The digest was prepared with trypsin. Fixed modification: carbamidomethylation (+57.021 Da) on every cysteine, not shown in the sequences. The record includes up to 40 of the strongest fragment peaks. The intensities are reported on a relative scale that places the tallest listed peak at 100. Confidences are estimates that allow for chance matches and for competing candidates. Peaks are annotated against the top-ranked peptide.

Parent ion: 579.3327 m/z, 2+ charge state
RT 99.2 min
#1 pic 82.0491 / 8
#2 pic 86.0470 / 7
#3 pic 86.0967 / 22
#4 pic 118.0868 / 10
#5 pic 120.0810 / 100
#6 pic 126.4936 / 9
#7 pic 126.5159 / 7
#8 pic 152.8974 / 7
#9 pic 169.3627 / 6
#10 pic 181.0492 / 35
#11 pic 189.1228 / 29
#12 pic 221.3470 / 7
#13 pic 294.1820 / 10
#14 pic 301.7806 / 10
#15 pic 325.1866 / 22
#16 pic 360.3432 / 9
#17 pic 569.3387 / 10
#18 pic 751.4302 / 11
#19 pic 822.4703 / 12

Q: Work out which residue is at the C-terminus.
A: V (valine).

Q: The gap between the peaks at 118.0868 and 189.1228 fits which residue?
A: gap=71.0360; residue=alanine (A); residue mass=71.0371

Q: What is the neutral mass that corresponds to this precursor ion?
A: 1156.651 Da, where the mass equals 2 times (m/z − 1.00728).

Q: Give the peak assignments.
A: 86.0967 is imm L/I, 118.0868 is y1, 120.0810 is imm F, 189.1228 is y2, 325.1866 is b3, 751.4302 is b7, 822.4703 is b8

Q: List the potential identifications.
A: NPIVIVDAFAV (confidence 99%)

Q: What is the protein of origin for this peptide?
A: Thioredoxin domain-containing protein (SMACR_04684, A0A8S8ZNI7), residues 56 to 66.